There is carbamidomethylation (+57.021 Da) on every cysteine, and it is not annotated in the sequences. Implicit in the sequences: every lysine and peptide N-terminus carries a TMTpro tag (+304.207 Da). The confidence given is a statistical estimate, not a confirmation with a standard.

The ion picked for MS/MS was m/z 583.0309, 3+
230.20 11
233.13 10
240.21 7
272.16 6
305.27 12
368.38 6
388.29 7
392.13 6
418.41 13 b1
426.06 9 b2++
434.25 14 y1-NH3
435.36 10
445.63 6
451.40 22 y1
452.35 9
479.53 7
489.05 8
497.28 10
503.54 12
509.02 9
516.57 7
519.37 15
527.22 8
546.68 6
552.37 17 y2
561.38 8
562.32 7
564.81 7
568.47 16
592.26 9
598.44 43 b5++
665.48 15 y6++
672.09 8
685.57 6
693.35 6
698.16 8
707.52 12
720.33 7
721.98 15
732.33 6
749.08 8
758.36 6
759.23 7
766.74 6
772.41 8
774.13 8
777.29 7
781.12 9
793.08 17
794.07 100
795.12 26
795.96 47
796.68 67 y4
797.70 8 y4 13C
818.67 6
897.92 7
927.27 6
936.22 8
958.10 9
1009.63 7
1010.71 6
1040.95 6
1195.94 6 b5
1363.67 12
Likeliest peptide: IKTEDTK [highly likely]
Molecular formula: C59[13C]21H138N12[15N]6O23 | Calculated monoisotopic mass: 1746.0709 Da | Precursor error: -0.0 ppm | Matched intensity: 26% | Bonds covered: 5 of 6 | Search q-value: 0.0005 | Taxon: Homo sapiens

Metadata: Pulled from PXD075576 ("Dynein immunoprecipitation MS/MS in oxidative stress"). Sample source (organism): Homo sapiens. Protease used: trypsin. How were the spectra acquired? On Orbitrap Eclipse, using HCD. Fragment tolerance: 0.5 m/z.